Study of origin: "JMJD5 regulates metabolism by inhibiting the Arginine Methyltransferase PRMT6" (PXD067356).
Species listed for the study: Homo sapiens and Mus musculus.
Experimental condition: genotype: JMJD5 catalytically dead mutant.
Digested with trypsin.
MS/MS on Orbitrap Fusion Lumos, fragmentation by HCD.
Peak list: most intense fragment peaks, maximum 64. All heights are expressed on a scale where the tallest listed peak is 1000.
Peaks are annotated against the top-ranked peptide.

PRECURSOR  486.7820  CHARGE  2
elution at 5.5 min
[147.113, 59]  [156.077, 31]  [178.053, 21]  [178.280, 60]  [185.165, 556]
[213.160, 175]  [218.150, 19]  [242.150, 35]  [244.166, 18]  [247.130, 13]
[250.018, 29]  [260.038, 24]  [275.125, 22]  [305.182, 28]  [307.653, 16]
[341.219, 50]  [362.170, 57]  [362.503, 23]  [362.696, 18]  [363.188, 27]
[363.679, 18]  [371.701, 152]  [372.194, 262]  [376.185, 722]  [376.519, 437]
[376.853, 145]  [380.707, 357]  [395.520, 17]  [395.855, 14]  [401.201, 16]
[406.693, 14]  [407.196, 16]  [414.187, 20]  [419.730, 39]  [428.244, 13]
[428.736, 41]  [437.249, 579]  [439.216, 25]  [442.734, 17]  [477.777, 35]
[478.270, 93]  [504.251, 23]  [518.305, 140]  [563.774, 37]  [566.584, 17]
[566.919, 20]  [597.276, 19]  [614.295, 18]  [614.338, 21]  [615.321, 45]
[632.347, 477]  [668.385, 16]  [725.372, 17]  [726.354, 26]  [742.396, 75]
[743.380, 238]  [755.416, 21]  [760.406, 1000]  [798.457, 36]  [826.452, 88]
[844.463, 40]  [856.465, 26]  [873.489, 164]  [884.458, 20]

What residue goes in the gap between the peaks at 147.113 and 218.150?
Between the peaks lies a gap of 71.037, matching alanine (A), for which the residue mass is 71.037.

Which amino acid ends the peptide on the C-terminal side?
Lysine (K).

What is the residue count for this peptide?
It has 9 residues.

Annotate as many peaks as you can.
147.113 = y1 +K; 218.150 = y2 +A; 305.182 = y3 +S; 518.305 = y5 +GR; 632.347 = y6 +N; 760.406 = y7 +Q; 380.707 = y7^2+; 873.489 = y8 +L; 437.249 = y8^2+; 213.160 = b2 +VL; 341.219 = b3 +Q; 668.385 = b6 +NGR; 755.416 = b7 +S; 826.452 = b8 +A; 614.338 = y6-H2O; 615.321 = y6-NH3; 742.396 = y7-H2O; 743.380 = y7-NH3; 371.701 = y7-H2O^2+; 372.194 = y7-NH3^2+; 856.465 = y8-NH3; 428.244 = y8-H2O^2+; 428.736 = y8-NH3^2+; 185.165 = a2; 798.457 = a8; 477.777 = precursor-H2O^2+; 478.270 = precursor-NH3^2+; 242.150 = internal LQ

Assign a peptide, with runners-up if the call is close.
VLQNGRSAK - 99%